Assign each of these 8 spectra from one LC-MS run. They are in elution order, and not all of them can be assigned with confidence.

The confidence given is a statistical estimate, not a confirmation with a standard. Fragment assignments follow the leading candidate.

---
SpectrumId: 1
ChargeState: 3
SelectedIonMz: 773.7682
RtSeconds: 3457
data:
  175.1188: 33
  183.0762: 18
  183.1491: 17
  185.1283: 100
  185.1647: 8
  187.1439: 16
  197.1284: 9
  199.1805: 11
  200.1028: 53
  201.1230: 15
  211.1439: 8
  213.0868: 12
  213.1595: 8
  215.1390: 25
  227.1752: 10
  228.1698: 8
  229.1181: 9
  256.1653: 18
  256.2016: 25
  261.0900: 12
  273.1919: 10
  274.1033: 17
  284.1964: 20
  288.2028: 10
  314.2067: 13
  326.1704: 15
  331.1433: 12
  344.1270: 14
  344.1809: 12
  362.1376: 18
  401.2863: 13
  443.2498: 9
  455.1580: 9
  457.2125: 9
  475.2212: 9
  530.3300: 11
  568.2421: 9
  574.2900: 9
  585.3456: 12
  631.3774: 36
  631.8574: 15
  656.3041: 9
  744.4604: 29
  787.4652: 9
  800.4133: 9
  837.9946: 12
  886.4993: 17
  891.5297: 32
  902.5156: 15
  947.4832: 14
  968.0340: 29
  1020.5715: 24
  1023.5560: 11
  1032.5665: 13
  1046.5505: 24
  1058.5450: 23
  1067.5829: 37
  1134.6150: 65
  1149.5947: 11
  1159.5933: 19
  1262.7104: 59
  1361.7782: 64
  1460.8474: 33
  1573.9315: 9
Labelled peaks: 175.1188 y1 | 288.2028 y2 | 401.2863 y3 | 530.3300 y4 | 631.3774 y5 | 744.4604 y6 | 891.5297 y7 | 1020.5715 y8 | 1134.6150 y9 | 1262.7104 y10 | 631.8574 y10++ | 1361.7782 y11 | 1460.8474 y12 | 1573.9315 y13 | 787.4652 y13++ | 837.9946 y14++ | 902.5156 y15++ | 968.0340 y16++ | 1067.5829 y18++ | 185.1283 b2 | 256.1653 b3 | 1023.5560 y17-NH3++ | 228.1698 a3 | 185.1647 int LV-CO | 187.1439 int TL-CO | 197.1284 int TL-H2O | 199.1805 int LL-CO | 200.1028 int AQ | 213.1595 int LV | 215.1390 int TL | 227.1752 int LL | 261.0900 int ME | 314.2067 int TLV | 326.1704 int ETL-H2O | 331.1433 int AQM | 344.1270 int MET-H2O | 344.1809 int ETL | 362.1376 int MET | 443.2498 int ETLV | 475.2212 int METL
Proposed sequence: AIAQMETLVVKNEFLTELLR as its M+1 isotope
Est. probability: 0.99
Alternatives: -
Elemental formula: C104H176N26O31S; Bond coverage: 18 of 19

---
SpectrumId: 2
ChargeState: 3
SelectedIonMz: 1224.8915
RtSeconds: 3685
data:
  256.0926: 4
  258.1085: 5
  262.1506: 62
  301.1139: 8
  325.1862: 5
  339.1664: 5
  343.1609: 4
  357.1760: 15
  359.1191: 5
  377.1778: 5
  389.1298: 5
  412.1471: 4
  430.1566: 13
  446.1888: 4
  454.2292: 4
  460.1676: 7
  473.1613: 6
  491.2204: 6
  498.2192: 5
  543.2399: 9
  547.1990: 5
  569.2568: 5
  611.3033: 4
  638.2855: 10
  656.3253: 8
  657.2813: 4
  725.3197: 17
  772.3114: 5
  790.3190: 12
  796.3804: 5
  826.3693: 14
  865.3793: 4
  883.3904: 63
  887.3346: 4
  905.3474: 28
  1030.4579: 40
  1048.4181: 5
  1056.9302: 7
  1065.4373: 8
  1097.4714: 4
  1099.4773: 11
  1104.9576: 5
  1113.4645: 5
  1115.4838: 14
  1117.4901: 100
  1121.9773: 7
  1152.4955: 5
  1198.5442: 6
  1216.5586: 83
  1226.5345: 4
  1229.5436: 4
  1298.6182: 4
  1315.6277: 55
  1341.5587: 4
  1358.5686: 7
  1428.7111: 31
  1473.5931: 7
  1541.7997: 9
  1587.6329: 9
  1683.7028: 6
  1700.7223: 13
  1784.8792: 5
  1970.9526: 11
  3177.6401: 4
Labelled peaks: 262.1506 y2 | 377.1778 y3 | 491.2204 y4 | 638.2855 y5 | 725.3197 y6 | 826.3693 y7 | 883.3904 y8 | 1030.4579 y9 | 1117.4901 y10 | 1216.5586 y11 | 1315.6277 y12 | 1428.7111 y13 | 1541.7997 y14 | 1784.8792 y16 | 1970.9526 y18 | 389.1298 b4 | 460.1676 b5 | 547.1990 b6 | 790.3190 b8 | 905.3474 b9 | 1115.4838 b11 | 1358.5686 b13 | 1473.5931 b14 | 1587.6329 b15 | 1700.7223 b16 | 1065.4373 b20++ | 1121.9773 b21++ | 865.3793 y8-H2O | 1099.4773 y10-H2O | 1198.5442 y11-H2O | 256.0926 b3-H2O | 657.2813 b7-H2O | 772.3114 b8-H2O | 887.3346 b9-H2O | 1097.4714 b11-H2O | 1683.7028 b16-NH3 | 1056.9302 b20-NH3++ | 1113.4645 b21-NH3++ | 301.1139 int GEN | 325.1862 int PLN | 339.1664 int LNE-H2O | 343.1609 int DNI | 357.1760 int LNE | 359.1191 int NED | 430.1566 int GENE | 446.1888 int SKDD | 454.2292 int PLNE | 473.1613 int NEDN | 569.2568 int PLNED
Proposed sequence: DTGDASKDDPLNEDNIGENELLVVSFGTSFNDSR as its M+2 isotope
Est. probability: 0.99
Alternatives: -
Elemental formula: C153H236N42O63; Bond coverage: 24 of 33

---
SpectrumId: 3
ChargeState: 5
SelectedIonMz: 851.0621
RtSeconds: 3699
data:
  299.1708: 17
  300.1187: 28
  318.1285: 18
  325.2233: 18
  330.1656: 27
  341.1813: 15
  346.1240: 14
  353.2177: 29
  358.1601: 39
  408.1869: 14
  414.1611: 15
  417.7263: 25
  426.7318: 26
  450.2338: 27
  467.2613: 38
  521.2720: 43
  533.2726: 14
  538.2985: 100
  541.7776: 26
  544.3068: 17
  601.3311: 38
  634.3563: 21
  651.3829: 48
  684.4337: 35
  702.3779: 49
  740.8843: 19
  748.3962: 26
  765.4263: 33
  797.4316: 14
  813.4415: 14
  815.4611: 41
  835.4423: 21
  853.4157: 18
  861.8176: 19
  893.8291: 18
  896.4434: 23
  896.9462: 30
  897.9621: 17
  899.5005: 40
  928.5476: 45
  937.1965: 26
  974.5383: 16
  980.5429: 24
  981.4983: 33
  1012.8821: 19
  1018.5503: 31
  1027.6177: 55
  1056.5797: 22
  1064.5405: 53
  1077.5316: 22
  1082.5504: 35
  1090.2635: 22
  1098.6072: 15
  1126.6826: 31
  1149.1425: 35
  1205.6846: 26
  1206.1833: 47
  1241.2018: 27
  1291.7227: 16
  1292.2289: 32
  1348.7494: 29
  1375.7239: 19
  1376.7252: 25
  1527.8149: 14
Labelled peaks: 651.3829 y5 | 1205.6846 b10 | 634.3563 y5-NH3 | 740.8843 y13-NH3++ | 797.4316 y14-NH3++
Proposed sequence: LPEIEIRKPESILAKETISSM(ox)QAGLVYGQIGQTEYIVK as its M+3 isotope
Est. probability: 0.15
Alternatives: LPEIEIRKPESILAKETISSM(ox)Q(deam)AGLVYGQIGQTEYIVK as its M+2 isotope (prob. 0.10); LPEIEIRKPESILAKETISSM(ox)QAGLVYGQ(deam)IGQTEYIVK as its M+2 isotope (prob. 0.10); LPEIEIRKPESILAKETISSM(ox)QAGLVYGQIGQ(deam)TEYIVK as its M+2 isotope (prob. 0.05); something unlisted (prob. 0.60)
Either deamidation, or the instrument picked a heavier isotope.

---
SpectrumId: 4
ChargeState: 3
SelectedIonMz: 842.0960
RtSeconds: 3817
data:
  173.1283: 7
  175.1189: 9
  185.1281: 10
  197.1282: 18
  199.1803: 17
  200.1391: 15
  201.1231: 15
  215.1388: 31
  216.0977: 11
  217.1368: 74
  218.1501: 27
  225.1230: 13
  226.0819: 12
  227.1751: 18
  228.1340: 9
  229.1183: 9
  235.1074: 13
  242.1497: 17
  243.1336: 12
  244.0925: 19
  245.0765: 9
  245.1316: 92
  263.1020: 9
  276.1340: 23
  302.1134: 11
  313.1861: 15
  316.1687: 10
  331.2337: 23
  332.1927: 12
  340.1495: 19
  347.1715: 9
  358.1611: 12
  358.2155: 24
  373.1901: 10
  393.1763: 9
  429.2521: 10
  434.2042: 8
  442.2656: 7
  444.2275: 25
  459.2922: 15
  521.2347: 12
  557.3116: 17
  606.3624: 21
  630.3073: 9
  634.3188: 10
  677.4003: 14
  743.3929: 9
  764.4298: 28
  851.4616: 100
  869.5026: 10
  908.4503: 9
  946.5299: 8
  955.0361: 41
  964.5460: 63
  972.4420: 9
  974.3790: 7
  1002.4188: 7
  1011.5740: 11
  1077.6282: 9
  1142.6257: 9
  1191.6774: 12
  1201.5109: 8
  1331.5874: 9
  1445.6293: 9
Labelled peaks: 218.1501 y2 | 331.2337 y3 | 459.2922 y4 | 606.3624 y5 | 677.4003 y6 | 764.4298 y7 | 851.4616 y8 | 964.5460 y9 | 1077.6282 y10 | 1191.6774 y11 | 245.1316 b2 | 358.2155 b3 | 429.2521 b4 | 557.3116 b6 | 743.3929 b7 | 1331.5874 b12 | 1445.6293 b13 | 200.1391 y2-H2O | 201.1231 y2-NH3 | 442.2656 y4-NH3 | 946.5299 y9-H2O | 217.1368 a2 | 185.1281 int IA | 199.1803 int LL-CO | 216.0977 int TN | 226.0819 int NE-H2O | 227.1751 int LL | 228.1340 int NL | 242.1497 int QI | 244.0925 int NE | 245.0765 int DE | 276.1340 int FQ | 302.1134 int WD | 313.1861 int QIA | 316.1687 int MIA | 347.1715 int AFQ | 373.1901 int MIAG | 393.1763 int SSAF | 434.2042 int SAFQ
Proposed sequence: IMIAGAWDETNENLLSSAFQIAK as its M+2 isotope
Est. probability: 0.99
Alternatives: -
Elemental formula: C112H176N28O36S; Bond coverage: 15 of 22

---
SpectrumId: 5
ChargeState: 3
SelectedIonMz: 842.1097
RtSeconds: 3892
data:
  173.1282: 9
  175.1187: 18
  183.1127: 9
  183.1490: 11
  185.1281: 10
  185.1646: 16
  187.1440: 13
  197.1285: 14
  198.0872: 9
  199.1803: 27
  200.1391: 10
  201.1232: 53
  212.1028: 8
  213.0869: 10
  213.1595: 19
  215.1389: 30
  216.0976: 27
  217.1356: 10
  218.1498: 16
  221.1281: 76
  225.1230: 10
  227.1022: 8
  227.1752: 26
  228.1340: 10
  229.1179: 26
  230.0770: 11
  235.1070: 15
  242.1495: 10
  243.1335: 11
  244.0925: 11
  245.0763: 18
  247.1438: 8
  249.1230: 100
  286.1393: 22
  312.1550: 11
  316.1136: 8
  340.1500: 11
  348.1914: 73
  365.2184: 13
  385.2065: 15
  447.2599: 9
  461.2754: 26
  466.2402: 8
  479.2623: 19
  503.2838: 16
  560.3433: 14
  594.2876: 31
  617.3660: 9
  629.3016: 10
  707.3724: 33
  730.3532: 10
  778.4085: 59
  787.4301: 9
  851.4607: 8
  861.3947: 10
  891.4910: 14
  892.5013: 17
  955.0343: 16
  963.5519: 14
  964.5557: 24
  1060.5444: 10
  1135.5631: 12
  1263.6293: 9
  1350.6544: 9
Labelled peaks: 218.1498 y2 | 365.2184 y3 | 183.1127 y3++ | 479.2623 y4 | 594.2876 y5 | 707.3724 y6 | 778.4085 y7 | 891.4910 y8 | 1135.5631 y10 | 1263.6293 y12 | 1350.6544 y13 | 249.1230 b2 | 348.1914 b3 | 461.2754 b4 | 560.3433 b5 | 617.3660 b6 | 200.1391 y2-H2O | 201.1232 y2-NH3 | 221.1281 a2 | 185.1281 int IA | 185.1646 int VI-CO | 187.1440 int IT-CO | 197.1285 int IT-H2O | 198.0872 int TN-H2O | 213.1595 int VI | 215.1389 int IT | 216.0976 int TN | 225.1230 int EI-H2O | 229.1179 int ID | 230.0770 int DN | 243.1335 int EI | 244.0925 int GAD | 245.0763 int DE | 247.1438 int FV | 286.1393 int GID | 316.1136 int ADE | 385.2065 int VGID | 892.5013 y8 13C
Proposed sequence: TFVIVGIDITNSGADEIAIDNFAK as its M+1 isotope
Est. probability: 0.98
Alternatives: -
Elemental formula: C113H179N27O38; Bond coverage: 15 of 23

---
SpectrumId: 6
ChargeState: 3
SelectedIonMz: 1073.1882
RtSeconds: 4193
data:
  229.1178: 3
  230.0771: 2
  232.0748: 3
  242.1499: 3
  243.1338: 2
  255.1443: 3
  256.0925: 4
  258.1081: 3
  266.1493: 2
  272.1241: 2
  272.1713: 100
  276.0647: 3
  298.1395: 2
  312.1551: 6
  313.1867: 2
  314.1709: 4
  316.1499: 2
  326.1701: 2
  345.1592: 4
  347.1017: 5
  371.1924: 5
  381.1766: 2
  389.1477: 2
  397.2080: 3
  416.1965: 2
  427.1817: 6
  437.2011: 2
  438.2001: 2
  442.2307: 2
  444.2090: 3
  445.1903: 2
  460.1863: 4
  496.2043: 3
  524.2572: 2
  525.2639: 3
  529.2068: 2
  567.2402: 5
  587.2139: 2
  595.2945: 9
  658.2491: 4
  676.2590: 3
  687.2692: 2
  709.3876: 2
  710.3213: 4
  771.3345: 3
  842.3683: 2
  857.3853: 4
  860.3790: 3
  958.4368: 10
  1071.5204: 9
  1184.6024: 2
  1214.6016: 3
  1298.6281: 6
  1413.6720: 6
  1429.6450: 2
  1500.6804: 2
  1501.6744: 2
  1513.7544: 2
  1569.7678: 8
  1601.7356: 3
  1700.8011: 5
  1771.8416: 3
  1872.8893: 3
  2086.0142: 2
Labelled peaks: 272.1713 y2 | 524.2572 y4 | 595.2945 y5 | 710.3213 y6 | 857.3853 y7 | 958.4368 y8 | 1071.5204 y9 | 1184.6024 y10 | 1413.6720 y12 | 1569.7678 y14 | 1700.8011 y15 | 1771.8416 y16 | 1872.8893 y17 | 445.1903 b4 | 676.2590 b6 | 860.3790 b8 | 255.1443 y2-NH3 | 312.1551 b3-H2O | 427.1817 b4-H2O | 587.2139 b5-H2O | 658.2491 b6-H2O | 771.3345 b7-H2O | 842.3683 b8-H2O | 229.1178 int LD | 230.0771 int DN | 232.0748 int C(cam)A | 242.1499 int LQ | 243.1338 int EL | 258.1081 int QE | 272.1241 int GVD | 276.0647 int DC(cam) | 298.1395 int SLD-H2O | 313.1867 int ALQ | 316.1499 int SLD | 345.1592 int C(cam)AL | 347.1017 int DC(cam)A | 371.1924 int LQE | 389.1477 int LDC(cam) | 416.1965 int C(cam)ALA | 442.2307 int ALQE | 460.1863 int LDC(cam)A | 525.2639 y4 13C
Proposed sequence: ESLDC(cam)ALALQELTAMGVDNIITFDAHDPR as its M+2 isotope
Est. probability: 0.90
Alternatives: ESLDC(cam)ALALQ(deam)ELTAMGVDNIITFDAHDPR as its M+1 isotope (prob. 0.05)
Either deamidation, or the instrument picked a heavier isotope.
Elemental formula: C137H219N37O48S2; Bond coverage: 16 of 28

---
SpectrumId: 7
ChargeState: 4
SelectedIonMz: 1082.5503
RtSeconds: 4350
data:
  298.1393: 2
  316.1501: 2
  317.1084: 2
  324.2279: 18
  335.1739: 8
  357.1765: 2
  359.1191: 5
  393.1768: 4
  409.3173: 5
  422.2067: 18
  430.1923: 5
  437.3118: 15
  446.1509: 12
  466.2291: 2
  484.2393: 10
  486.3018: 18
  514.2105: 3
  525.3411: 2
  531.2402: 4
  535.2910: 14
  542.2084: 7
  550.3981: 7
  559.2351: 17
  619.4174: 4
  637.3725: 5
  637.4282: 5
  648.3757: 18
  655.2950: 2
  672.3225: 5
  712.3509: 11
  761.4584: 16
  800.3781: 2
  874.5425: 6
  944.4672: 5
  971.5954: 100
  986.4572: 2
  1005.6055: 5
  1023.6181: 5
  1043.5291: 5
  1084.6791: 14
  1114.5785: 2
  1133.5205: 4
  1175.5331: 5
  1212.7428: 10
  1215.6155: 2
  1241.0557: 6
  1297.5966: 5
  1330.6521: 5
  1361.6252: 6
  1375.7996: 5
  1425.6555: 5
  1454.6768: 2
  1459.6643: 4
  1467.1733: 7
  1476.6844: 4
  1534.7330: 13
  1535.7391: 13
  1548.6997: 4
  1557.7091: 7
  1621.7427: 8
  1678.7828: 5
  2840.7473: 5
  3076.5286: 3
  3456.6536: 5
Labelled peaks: 335.1739 y3 | 422.2067 y4 | 535.2910 y5 | 648.3757 y6 | 761.4584 y7 | 874.5425 y8 | 971.5954 y9 | 486.3018 y9++ | 1084.6791 y10 | 1212.7428 y11 | 1375.7996 y12 | 316.1501 b3 | 430.1923 b4 | 559.2351 b5 | 672.3225 b6 | 800.3781 b7 | 986.4572 b8 | 1133.5205 b9 | 1175.5331 b20++ | 1241.0557 b21++ | 1297.5966 b22++ | 1361.6252 b23++ | 1425.6555 b24++ | 1557.7091 b26++ | 1621.7427 b27++ | 298.1393 b3-H2O | 542.2084 b5-NH3 | 655.2950 b6-NH3 | 1467.1733 b25-H2O++ | 1548.6997 b26-H2O++ | 531.2402 a5 | 317.1084 int SDN | 324.2279 int IPL | 357.1765 int NEI | 359.1191 int DNE | 393.1768 int QTY | 437.3118 int IPLI | 446.1509 int SDNE | 550.3981 int PLILL | 637.4282 int PLILLS
Proposed sequence: ISDNEIQWFSGKEDYTEGIHMLQQTYQIPLILLSMGK as its M+1 isotope
Est. probability: 0.99
Alternatives: -
Elemental formula: C195H301N47O60S2; Bond coverage: 22 of 36

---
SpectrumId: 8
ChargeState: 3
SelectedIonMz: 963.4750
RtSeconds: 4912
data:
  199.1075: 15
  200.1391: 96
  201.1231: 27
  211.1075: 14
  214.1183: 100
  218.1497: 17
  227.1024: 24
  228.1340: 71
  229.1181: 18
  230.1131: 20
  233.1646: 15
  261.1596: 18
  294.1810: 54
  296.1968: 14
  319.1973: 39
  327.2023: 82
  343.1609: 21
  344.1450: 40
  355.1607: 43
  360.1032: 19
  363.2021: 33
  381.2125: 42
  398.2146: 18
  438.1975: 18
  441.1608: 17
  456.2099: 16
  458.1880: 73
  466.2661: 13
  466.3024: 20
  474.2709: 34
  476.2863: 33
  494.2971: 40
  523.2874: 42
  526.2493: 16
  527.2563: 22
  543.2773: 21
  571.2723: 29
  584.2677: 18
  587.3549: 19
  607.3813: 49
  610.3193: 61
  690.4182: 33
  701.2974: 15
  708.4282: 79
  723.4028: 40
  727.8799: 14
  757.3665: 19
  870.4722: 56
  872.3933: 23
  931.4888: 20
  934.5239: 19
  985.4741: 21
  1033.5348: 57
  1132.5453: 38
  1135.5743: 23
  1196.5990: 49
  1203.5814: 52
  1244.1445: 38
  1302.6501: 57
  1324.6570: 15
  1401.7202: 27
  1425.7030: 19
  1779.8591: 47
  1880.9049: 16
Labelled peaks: 398.2146 y3 | 527.2563 y4 | 757.3665 y6 | 872.3933 y7 | 985.4741 y8 | 1132.5453 y9 | 1203.5814 y10 | 1302.6501 y11 | 1401.7202 y12 | 228.1340 b2 | 343.1609 b3 | 458.1880 b4 | 571.2723 b5 | 211.1075 b2-NH3 | 441.1608 b4-NH3 | 200.1391 a2 | 543.2773 a5 | 344.1450 int LDD | 360.1032 int EDD
Proposed sequence: NLDDIITVEDDELVVAFLDMVENHK as its M+2 isotope
Est. probability: 0.99
Alternatives: -
Elemental formula: C126H200N30O45S; Bond coverage: 13 of 24

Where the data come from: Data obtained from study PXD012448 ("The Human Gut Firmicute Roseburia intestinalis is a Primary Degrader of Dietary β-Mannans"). The sample was taken from Roseburia intestinalis L1-82. Recorded for this sample: strain: L1-82; genome: PRJNA30005; medium: YCFA with 0.5% glucose; time: mid-exponential phase. The proteins underwent trypsin digestion. Fragmentation: HCD; instrument: Q Exactive.